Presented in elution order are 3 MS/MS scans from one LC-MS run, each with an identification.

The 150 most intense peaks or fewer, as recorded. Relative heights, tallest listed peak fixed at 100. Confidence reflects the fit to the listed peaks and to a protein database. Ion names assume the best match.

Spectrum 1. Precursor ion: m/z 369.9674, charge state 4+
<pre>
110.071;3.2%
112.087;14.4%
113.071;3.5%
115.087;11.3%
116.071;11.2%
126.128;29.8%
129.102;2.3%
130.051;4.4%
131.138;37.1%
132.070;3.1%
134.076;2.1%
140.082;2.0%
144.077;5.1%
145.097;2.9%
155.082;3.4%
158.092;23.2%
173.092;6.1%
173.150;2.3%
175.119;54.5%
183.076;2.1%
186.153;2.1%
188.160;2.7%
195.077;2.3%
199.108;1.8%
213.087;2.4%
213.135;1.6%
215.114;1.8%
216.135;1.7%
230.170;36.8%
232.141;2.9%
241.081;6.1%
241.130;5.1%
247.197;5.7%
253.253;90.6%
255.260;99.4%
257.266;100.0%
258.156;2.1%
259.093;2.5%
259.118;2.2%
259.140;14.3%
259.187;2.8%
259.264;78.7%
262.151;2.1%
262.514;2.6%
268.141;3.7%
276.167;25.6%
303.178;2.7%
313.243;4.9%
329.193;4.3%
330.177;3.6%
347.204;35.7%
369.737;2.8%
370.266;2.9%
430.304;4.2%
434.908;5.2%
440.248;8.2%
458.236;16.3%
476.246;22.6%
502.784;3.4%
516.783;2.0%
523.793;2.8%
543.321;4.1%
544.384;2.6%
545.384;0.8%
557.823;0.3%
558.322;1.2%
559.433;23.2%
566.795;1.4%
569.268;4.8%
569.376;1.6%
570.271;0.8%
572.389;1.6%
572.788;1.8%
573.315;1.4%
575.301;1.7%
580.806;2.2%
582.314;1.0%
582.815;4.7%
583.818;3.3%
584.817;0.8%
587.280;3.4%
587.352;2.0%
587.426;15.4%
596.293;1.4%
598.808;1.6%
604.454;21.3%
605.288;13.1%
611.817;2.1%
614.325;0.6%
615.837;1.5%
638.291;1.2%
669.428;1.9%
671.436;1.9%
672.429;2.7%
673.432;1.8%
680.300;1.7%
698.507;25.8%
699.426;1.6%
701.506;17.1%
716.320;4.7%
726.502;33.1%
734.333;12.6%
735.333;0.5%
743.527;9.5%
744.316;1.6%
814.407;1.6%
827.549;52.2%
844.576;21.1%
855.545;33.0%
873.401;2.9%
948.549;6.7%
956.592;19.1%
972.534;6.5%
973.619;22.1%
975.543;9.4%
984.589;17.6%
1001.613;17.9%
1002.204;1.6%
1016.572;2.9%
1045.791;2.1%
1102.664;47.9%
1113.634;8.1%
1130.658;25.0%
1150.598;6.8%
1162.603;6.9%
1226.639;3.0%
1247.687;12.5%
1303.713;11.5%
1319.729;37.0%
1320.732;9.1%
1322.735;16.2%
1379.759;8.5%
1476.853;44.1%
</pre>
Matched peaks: 175.119 y1, 276.167 y2, 347.204 y3, 476.246 y4, 605.288 y5, 734.333 y6, 587.426 b1, 743.527 b2, 1001.613 b4, 1130.658 b5, 158.092 y1-NH3, 258.156 y2-H2O, 259.140 y2-NH3, 329.193 y3-H2O, 330.177 y3-NH3, 458.236 y4-H2O, 587.280 y5-H2O, 716.320 y6-H2O, 873.401 y7-NH3, 726.502 b2-NH3, 855.545 b3-NH3, 984.589 b4-NH3, 1113.634 b5-NH3, 559.433 a1, 844.576 a3, 973.619 a4, 1102.664 a5, 1476.853 parent, 112.087 imm R-NH3, 230.170 cleaved tag, 126.128 reporter ion, 131.138 reporter ion, 735.333 y6 isotope
Putative IDs: {"(tmt)-K(tmt)REEEATR": 0.90}
Monoisotopic mass: 1475.8462 Da | Mass error: -3.8 ppm

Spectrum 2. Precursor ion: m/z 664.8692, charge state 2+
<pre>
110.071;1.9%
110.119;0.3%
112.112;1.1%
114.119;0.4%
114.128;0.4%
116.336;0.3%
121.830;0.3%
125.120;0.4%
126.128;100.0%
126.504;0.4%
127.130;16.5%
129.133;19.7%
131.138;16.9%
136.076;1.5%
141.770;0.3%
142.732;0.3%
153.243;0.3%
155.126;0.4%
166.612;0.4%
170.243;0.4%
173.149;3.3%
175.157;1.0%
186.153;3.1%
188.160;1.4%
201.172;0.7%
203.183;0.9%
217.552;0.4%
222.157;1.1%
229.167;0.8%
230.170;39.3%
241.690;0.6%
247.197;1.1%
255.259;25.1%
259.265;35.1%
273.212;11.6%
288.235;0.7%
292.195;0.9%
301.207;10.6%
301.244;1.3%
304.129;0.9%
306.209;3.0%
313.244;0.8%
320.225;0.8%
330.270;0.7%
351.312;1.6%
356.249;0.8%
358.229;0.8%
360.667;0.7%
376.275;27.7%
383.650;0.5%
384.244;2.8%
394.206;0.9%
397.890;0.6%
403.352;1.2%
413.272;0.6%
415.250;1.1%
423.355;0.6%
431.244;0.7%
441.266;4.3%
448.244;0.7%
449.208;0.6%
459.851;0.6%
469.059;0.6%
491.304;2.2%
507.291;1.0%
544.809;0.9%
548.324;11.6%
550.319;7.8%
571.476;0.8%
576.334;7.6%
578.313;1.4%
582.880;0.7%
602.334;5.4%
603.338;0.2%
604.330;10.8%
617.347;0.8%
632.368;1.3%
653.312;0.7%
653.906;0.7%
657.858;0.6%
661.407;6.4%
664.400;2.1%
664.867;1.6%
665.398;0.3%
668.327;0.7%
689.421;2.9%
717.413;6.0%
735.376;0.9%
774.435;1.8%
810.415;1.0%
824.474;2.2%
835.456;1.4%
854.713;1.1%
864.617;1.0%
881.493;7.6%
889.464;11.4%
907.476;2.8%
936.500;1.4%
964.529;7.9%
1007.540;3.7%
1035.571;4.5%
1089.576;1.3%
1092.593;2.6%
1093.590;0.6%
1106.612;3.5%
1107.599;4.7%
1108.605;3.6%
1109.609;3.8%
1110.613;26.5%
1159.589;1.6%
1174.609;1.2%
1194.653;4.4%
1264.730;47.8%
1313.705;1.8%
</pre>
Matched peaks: 376.275 y1, 491.304 y2, 548.324 y3, 661.407 y4, 824.474 y5, 881.493 y6, 301.207 b1, 448.244 b2, 668.327 b4, 964.529 y7-CH4SO, 384.244 b2-CH4SO, 441.266 b3-CH4SO, 604.330 b4-CH4SO, 717.413 b5-CH4SO, 774.435 b6-CH4SO, 889.464 b7-CH4SO, 273.212 a1, 664.867 parent++, 136.076 imm Y, 230.170 cleaved tag, 126.128 reporter ion, 127.130 reporter ion, 129.133 reporter ion, 131.138 reporter ion
Putative IDs: {"(tmt)-AM(ox)GYLGDK(tmt)": 0.99}
Monoisotopic mass: 1327.7212 Da | Mass error: +2.0 ppm

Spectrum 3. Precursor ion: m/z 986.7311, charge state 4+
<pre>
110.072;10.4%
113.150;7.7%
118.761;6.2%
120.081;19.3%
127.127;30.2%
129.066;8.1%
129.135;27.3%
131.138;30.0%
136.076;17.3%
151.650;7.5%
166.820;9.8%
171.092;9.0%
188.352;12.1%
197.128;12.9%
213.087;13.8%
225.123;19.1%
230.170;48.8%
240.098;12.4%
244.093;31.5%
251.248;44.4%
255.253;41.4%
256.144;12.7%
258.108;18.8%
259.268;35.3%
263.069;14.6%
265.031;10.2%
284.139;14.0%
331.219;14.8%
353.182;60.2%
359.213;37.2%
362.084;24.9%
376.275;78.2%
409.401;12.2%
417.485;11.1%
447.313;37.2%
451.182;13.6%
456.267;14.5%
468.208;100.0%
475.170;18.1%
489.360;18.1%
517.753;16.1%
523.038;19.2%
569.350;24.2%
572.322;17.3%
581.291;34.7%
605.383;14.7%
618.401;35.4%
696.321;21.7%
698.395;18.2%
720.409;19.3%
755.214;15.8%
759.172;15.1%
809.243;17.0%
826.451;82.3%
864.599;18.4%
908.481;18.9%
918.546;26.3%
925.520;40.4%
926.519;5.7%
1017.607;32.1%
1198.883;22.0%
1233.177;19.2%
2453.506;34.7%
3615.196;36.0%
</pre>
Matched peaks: 376.275 y1, 447.313 y2, 605.383 y4, 720.409 y5, 908.481 y7, 359.213 b1, 456.267 b2, 569.350 b3, 698.395 b4, 826.451 b5, 925.520 b6, 331.219 a1, 362.084 internal-PDC[+45.9877], 475.170 internal-PDC[+45.9877]L, 120.081 imm F, 230.170 cleaved tag, 127.127 reporter ion, 129.135 reporter ion, 131.138 reporter ion, 926.519 b6 isotope
Putative IDs: {"[+229.1629]-EPLEQVLEQEQPDC[+45.9877]LVADM[+15.9949]FFPWSTDSAAK[+229.1629]": 0.90}

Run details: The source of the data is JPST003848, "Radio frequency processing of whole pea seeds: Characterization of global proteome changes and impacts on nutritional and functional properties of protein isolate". The sample analysed here came from Lathyrus oleraceus subsp. oleraceus. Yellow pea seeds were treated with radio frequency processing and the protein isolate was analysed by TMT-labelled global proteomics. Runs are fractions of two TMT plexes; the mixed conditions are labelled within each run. Recorded for this sample: material: seed protein isolate. The digestion used trypsin. Run on Q Exactive.